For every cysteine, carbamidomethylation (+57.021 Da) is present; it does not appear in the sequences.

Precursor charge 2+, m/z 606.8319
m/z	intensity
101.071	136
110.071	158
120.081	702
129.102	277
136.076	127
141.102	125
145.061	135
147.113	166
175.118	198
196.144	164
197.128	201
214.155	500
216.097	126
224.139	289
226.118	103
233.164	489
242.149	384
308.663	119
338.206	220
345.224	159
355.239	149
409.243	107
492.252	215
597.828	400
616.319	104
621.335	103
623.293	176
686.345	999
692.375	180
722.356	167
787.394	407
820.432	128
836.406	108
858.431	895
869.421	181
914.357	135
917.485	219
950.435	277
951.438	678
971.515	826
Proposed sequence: QLIATPEDAVR
Certainty: 0.99
Modifications: none; Molecular formula: C52H89N15O18; Mass error: -1.4 ppm; Explained intensity: 49%; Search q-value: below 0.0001
Peak identities: 686.345 -> y6; 858.431 -> y8; 971.515 -> y9; 214.155 -> a2; 787.394 -> y7; 597.828 -> prec-H2O++; 242.149 -> b2; 224.139 -> b2-H2O; 338.206 -> b3-NH3; 175.118 -> y1; 345.224 -> y3; 101.071 -> a1; 409.243 -> b4-NH3
Probably mixed in: HLVHEVTSPQAFEGLR [z=3] - 616.319 -> b5; 621.335 -> y5; 692.375 -> y6; 820.432 -> y7; 917.485 -> y8

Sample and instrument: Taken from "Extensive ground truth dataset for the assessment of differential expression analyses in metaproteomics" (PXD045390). Proteolysis: trypsin. MS2 spectra: HCD, acquired on Orbitrap Exploris 480.